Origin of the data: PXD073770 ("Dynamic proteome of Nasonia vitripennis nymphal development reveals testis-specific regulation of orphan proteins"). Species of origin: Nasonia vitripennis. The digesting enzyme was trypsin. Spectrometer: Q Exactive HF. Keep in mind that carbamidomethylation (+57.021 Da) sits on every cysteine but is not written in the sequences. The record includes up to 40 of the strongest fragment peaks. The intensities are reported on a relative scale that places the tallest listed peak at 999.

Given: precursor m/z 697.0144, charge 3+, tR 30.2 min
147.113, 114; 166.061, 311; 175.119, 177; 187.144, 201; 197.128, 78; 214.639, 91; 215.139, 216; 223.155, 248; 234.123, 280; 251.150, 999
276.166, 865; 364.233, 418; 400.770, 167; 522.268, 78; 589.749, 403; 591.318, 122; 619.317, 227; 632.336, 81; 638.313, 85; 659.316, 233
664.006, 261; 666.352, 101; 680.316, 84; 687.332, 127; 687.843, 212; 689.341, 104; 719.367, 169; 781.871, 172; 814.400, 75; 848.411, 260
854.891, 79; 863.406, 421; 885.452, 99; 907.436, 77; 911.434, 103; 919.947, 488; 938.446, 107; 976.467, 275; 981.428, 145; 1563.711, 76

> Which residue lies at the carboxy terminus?
Residue: arginine (R).

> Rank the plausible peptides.
IHLYSAENGKQEQSLDTR, probability 99%

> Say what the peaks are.
m/z 251.150: b2
m/z 276.166: y2
m/z 919.947: y16^2
m/z 863.406: y15^2
m/z 364.233: b3
m/z 976.467: y8
m/z 848.411: y7
m/z 223.155: a2
m/z 659.316: y17^3
m/z 175.119: y1
m/z 781.871: y14^2
m/z 719.367: y6
m/z 638.313: y11^2
m/z 854.891: y15-NH3^2
m/z 907.436: b16^2
m/z 814.400: b7